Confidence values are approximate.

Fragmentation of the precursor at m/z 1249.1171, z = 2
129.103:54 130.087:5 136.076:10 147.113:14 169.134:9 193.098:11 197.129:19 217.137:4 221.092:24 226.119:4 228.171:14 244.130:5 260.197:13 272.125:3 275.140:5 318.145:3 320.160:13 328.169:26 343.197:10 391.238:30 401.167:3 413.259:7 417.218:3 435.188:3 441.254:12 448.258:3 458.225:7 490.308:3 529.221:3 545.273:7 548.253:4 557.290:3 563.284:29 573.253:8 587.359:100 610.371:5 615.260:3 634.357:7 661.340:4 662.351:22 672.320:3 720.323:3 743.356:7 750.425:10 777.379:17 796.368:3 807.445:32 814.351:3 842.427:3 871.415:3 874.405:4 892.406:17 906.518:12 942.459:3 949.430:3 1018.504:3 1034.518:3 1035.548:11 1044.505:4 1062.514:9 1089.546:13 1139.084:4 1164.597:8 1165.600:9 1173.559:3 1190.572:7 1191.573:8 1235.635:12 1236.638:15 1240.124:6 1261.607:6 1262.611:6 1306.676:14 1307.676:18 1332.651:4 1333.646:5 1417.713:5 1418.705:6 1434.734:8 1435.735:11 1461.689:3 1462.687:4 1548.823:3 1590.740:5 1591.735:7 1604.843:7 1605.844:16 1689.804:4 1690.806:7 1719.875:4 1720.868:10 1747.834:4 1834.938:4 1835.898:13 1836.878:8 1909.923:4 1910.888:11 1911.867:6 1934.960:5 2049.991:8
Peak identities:
129.103,y1-H2O
130.087,y1-NH3
136.076,immonium Y
147.113,y1
169.134,int. PV-CO
193.098,a2
197.129,int. PV
221.092,b2
228.171,int. VK
244.130,int. KD
260.197,y2
272.125,int. Q(deam)AA
318.145,int. GYP
320.160,b3
328.169,int. PVM
343.197,int. VKD
391.238,y3
401.167,int. DDGL
417.218,int. VGYP
441.254,int. PVMI
448.258,b4
458.225,int. KDVD
490.308,y4
545.273,b5-H2O
563.284,b5
587.359,y5
634.357,a6
662.351,b6
750.425,y6
777.379,b7
796.368,b15++
807.445,y7
874.405,b17++
892.406,b8
906.518,y8
949.430,b9
1034.518,a10
1035.548,y9
1044.505,b10-H2O
1062.514,b10
1089.546,y20++
1139.084,y21++
1164.597,y10
1165.600,y10 13C
1173.559,b11-H2O
1191.573,b11
1235.635,y11
1236.638,y11 13C
1240.124,precursor-H2O++
1262.611,b12
1306.676,y12
1307.676,y12 13C
1333.646,b13
1417.713,y13-H2O
1418.705,y13-NH3
1435.735,y13
1462.687,b14
1548.823,y14
1591.735,b15
1605.844,y15
1690.806,b16
1720.868,y16
1747.834,b17
1835.898,y17
1910.888,b18
1934.960,y18
2049.991,y19
Best match: GYVKDVDDGLQ(deam)AAEEVGYPVMIK
Match probability: 85%
Calculated monoisotopic mass: 2496.2094 Da; Matched intensity: 85%; Bonds covered: 21 of 22; Species: Homo sapiens; Observed mass: 2496.220 Da; Order not fixed by the main ion series: G1-Y2

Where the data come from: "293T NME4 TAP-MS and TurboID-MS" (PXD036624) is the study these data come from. The sample was taken from Homo sapiens. Sample conditions: strain: HEK293T; material: cells; treatment: bait: NME4. The digestion used trypsin. Fragment spectra were generated by HCD and measured on Q Exactive HF.